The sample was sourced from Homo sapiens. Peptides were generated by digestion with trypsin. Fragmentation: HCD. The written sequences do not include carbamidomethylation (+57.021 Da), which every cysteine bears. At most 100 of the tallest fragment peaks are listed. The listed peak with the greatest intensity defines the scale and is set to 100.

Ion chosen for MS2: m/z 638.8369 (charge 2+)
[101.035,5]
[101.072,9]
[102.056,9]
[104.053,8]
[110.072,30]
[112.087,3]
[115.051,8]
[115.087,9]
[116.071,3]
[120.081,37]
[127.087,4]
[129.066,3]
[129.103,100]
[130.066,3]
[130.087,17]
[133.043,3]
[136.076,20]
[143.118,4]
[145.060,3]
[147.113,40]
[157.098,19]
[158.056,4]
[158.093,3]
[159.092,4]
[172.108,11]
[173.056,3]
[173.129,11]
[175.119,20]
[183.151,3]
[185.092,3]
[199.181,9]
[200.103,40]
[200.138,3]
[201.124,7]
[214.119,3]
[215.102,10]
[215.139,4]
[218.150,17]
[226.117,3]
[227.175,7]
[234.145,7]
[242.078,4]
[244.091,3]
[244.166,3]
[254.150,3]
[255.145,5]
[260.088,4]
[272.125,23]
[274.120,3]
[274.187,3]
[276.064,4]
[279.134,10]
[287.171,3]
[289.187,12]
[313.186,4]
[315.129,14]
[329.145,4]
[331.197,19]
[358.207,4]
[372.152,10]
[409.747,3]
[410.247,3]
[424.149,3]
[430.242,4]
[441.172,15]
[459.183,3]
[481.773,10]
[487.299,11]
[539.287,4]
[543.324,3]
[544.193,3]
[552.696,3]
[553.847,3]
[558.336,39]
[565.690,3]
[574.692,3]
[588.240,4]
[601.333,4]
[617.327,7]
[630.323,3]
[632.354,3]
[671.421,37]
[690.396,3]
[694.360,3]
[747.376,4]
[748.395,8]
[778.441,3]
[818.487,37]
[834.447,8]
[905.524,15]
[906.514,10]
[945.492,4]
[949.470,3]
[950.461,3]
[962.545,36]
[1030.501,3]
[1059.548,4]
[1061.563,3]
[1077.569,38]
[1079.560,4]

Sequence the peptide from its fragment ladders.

Precursor (2+) at m/z 638.8369: neutral mass 1275.659 Da.

Reading from the C-terminal end, the y series starts at water plus a proton (19.018):
y1 147.113: +128.095 = K
y2 234.145: +87.032 = S
y3 331.197: +97.052 = P
y4 487.299: +156.102 = R
y5 558.336: +71.037 = A
y6 671.421: +113.085 = L/I
y7 818.487: +147.066 = F
y8 905.524: +87.037 = S
y9 962.545: +57.021 = G
y10 1077.569: +115.024 = D
MH+ minus the last y ion: 199.10 = tentatively A + Q, order unknown

Starting from a proton (1.007), the b series reads from the N-terminus:
b1 101.035: +100.028 = G with the terminal +43.01
b2 200.103: +99.068 = V
b3 315.129: +115.026 = D
b4 372.152: +57.023 = G
b5 459.183: +87.031 = S

The sequence assigned to this spectrum is [+43.0058]-GVDGSFLARPSK, and its computed mass is 1275.657 Da. Telling L from I takes more than these masses.

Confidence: 99%
What each peak is:
101.035: b1
112.087: imm(R-NH3)
120.081: imm(F)
129.103: y1-H2O
130.087: y1-NH3
145.060: int GS
147.113: y1
157.098: int PS-CO
172.108: a2
173.056: int DG
185.092: int PS
200.103: b2
215.102: int VD
234.145: y2
242.078: int DGS-H2O
260.088: int DGS
272.125: int VDG
313.186: y3-H2O
315.129: b3
331.197: y3
372.152: b4
409.747: y7 2+
441.172: b5-H2O
459.183: b5
481.773: y9 2+
487.299: y4
539.287: y10 2+
558.336: y5
588.240: b6-H2O
630.323: precursor-NH3 2+
671.421: y6
818.487: y7
905.524: y8
962.545: y9
1077.569: y10